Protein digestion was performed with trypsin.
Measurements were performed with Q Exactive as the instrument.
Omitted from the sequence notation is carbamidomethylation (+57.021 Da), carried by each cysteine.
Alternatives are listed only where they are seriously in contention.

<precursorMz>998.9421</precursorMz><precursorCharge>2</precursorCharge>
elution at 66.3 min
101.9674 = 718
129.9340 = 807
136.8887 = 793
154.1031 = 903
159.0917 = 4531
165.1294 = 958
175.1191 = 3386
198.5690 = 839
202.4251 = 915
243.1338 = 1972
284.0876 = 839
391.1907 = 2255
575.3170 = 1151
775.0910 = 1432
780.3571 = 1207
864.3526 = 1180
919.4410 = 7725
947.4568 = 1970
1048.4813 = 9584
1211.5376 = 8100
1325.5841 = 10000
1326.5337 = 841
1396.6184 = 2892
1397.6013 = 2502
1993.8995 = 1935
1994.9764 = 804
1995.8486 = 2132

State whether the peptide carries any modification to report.
The answer is no.

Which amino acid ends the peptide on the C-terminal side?
Arginine, written R.

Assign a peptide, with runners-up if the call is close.
IEGDWANYETNEALTDR
Probability correct: 90%

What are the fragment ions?
imm. W: 159.0917
y1: 175.1191
b2: 243.1338
y3: 391.1907
y5: 575.3170
y8: 919.4410
y9: 1048.4813
y10: 1211.5376
y11: 1325.5841
y12: 1396.6184